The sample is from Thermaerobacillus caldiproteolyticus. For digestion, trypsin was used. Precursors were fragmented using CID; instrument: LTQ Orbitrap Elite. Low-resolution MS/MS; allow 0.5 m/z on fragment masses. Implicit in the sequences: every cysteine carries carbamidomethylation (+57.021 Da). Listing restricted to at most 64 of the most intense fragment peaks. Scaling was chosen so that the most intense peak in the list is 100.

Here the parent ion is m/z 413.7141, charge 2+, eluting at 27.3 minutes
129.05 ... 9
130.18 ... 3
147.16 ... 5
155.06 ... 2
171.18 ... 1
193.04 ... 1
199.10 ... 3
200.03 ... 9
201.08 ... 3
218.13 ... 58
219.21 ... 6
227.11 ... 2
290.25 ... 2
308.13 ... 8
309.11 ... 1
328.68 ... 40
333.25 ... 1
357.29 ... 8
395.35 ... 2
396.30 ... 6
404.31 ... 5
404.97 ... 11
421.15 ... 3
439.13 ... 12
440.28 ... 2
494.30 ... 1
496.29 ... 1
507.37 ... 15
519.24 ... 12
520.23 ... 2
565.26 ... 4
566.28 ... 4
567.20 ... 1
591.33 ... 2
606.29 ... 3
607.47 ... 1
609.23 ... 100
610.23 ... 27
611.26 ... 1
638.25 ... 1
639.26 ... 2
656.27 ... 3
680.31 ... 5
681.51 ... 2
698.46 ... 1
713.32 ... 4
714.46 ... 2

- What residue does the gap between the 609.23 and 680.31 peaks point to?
  It works out to 71.08, which fits alanine (A) (residue mass 71.04).

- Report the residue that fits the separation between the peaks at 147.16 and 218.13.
  The interval measures 70.97 and matches alanine (A), residue mass 71.04.

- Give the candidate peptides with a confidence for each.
  LGHWDAK
Certainty: very strong

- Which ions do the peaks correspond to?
  y(1)+ 147.16, y(2)+ 218.13, y(4)+ 519.24, y(5)+ 656.27, y(5)++ 328.68, y(6)+ 713.32, y(6)++ 357.29, b(3)+ 308.13, b(5)+ 609.23, b(6)+ 680.31, y(1)-H2O+ 129.05, y(2)-H2O+ 200.03, y(5)-NH3+ 639.26, b(5)-H2O+ 591.33, prec-H2O++ 404.97, y(4)+ isotope 520.23, b(5)+ isotope 610.23, b(6)+ isotope 681.51, y(6)+ isotope 714.46

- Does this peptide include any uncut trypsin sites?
  None present.

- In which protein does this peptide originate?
  Peptide/nickel transport system substrate-binding protein (HNR31_003217, A0A7W0C114), residues 330 to 336.